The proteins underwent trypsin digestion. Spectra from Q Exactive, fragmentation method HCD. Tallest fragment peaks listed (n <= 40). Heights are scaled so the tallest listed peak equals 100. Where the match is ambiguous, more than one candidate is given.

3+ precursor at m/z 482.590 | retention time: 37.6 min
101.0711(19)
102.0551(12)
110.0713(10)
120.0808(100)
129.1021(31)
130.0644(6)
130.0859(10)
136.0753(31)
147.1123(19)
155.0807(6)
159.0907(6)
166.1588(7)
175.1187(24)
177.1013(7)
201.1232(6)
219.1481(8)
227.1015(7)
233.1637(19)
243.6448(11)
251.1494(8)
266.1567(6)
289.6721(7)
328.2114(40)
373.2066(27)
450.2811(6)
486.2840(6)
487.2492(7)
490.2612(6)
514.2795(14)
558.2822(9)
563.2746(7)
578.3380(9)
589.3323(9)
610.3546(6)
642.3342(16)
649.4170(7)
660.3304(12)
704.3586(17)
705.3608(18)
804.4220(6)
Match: M[+15.9949]RPLQVFANPEK
Confidence: high
Alternative assignments: none found
Modifications: oxidation on M1; Formula: C64H104N18O18S; Calculated monoisotopic mass: 1444.7497 Da; Share of listed intensity explained: 53%; Bonds covered: 7 of 11; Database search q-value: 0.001
Ion assignments:
* 120.08 = Imm-F
* 129.10 = y1-H2O
* 373.21 = y3
* 147.11 = y1
* 101.07 = Imm-Q
* 705.36 = y6
* 642.33 = b5
* 514.28 = b4
* 102.06 = Imm-E
* 130.09 = y1-NH3
* 558.28 = y5
* 578.34 = b5-CH4SO
* 487.25 = y4
* 450.28 = b4-CH4SO
* 804.42 = y7
* 486.28 = a4